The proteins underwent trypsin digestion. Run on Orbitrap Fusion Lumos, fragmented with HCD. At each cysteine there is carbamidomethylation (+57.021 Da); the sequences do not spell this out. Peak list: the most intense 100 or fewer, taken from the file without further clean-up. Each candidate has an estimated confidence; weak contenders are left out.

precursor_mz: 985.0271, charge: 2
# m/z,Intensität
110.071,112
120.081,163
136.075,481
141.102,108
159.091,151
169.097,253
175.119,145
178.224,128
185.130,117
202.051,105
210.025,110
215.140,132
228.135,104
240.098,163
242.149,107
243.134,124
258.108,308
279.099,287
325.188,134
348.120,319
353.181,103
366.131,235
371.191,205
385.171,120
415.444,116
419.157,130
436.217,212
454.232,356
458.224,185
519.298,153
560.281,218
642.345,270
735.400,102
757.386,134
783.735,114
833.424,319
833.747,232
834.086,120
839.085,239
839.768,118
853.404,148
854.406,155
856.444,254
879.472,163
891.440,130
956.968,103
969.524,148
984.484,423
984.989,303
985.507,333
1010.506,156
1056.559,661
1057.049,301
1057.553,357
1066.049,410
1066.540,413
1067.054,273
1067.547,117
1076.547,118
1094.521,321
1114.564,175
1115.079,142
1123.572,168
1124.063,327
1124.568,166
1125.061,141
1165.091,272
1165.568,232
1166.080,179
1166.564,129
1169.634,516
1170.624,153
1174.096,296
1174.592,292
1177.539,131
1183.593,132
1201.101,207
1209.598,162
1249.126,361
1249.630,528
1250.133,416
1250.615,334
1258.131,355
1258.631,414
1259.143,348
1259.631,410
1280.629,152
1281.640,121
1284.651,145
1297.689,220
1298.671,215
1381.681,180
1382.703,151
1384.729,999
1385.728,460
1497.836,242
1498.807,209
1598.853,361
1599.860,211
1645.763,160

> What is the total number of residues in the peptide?
Its length is 18 residues.

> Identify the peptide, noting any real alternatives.
EQITISQLSLVDLAGSER(+10.01)
Match confidence: confident, 99%
Alternative assignments: none

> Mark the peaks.
185.130 = y1 | 458.224 = y4 | 642.345 = y6 | 757.386 = y7 | 856.444 = y8 | 969.524 = y9 | 1056.559 = y10 | 1169.634 = y11 | 1297.689 = y12 | 1384.729 = y13 | 1497.836 = y14 | 1598.853 = y15 | 258.108 = b2 | 371.191 = b3 | 240.098 = b2-H2O | 353.181 = b3-H2O | 454.232 = b4-H2O | 242.149 = internal LAG | 1057.553 = y10 M+1 | 1385.728 = y13 M+1 | 1599.860 = y15 M+1

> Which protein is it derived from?
Kinesin-like protein KIF23 (KIF23, Q02241), residues 326 to 343.

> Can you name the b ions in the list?
b2 and b3.